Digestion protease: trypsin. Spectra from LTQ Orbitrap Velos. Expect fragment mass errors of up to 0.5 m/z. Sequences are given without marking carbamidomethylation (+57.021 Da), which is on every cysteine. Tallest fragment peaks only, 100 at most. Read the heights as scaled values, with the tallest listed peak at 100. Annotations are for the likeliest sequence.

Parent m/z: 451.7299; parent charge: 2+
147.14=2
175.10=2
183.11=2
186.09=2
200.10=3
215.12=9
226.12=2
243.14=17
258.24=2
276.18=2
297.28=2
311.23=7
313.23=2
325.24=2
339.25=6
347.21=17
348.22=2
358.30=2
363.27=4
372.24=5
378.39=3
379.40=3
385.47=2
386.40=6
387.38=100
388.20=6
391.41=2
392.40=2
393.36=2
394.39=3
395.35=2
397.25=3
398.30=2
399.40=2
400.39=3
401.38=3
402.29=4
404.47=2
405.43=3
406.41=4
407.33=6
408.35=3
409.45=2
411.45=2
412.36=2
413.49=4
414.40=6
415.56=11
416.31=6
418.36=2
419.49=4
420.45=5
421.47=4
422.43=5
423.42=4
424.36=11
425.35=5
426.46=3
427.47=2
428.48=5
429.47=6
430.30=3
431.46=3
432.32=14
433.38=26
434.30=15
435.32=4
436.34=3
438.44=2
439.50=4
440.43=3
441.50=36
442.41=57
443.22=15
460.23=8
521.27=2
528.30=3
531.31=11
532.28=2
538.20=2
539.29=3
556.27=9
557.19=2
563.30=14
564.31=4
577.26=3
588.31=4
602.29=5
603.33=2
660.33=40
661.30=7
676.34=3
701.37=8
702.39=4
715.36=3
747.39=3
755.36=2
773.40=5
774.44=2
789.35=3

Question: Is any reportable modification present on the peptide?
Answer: The answer is no.

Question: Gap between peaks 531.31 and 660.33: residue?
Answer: The spacing comes out at 129.02. That corresponds to glutamate (E), residue mass 129.04.

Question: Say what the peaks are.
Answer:
y_1: 175.10
y_3: 347.21
y_4: 460.23
y_5: 531.31
y_6: 660.33
y_7: 789.35
b_2: 243.14
b_3: 372.24
b_5: 556.27
a_2: 215.12
precursor-H2O++: 442.41
y_5 M+1: 532.28
b_5 M+1: 557.19
y_6 M+1: 661.30

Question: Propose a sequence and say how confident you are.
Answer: LEEALGDR (0.99)

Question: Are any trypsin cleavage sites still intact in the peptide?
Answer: No missed sites.

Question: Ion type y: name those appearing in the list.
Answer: y1, y3, y4, y5, y6 and y7.